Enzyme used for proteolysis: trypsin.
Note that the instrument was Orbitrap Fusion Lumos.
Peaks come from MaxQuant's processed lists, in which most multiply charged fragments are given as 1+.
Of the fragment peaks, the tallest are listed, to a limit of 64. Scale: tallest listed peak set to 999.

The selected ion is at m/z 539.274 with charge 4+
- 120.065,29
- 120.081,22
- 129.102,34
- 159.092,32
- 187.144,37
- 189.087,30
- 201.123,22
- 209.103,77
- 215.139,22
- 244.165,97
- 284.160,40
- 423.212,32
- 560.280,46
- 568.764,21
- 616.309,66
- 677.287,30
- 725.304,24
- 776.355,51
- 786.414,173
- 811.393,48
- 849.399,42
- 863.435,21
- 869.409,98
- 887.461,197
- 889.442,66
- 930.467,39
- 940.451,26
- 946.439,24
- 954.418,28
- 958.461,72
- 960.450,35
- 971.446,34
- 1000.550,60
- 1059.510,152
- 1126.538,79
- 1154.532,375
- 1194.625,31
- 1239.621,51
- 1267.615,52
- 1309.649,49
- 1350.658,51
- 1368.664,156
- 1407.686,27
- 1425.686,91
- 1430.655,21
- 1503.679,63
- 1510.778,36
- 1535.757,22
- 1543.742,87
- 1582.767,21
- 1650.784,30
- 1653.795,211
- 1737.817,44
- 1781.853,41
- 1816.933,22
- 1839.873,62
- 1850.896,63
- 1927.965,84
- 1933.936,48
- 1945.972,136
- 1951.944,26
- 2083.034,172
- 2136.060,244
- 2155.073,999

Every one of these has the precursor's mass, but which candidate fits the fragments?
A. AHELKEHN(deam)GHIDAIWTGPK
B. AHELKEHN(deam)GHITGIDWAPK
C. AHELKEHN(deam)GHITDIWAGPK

Candidate B, AHELKEHN(deam)GHITGIDWAPK. Ion matches (b and y): 13 for A, 19 for B and 15 for C.

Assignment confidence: near certain
Peak assignments: y1-H2O (129.102); imm(W) (159.092); int IT-CO (187.144); b2 (209.103); int IT (215.139); y2 (244.165); b7^2 (423.212); b10-H2O^2 (568.764); y5 (616.309); y7 (786.414); y8 (887.461); b8 (960.450); y9 (1000.550); a10 (1126.538); b10 (1154.532); y11 (1194.625); a11 (1239.621); b11 (1267.615); y12 (1309.649); b12-H2O (1350.658); b12 (1368.664); b13-H2O (1407.686); b13 (1425.686); b15 (1653.795); y16 (1816.933); b16 (1839.873); y17-H2O (1927.965); y17 (1945.972); y18 (2083.034)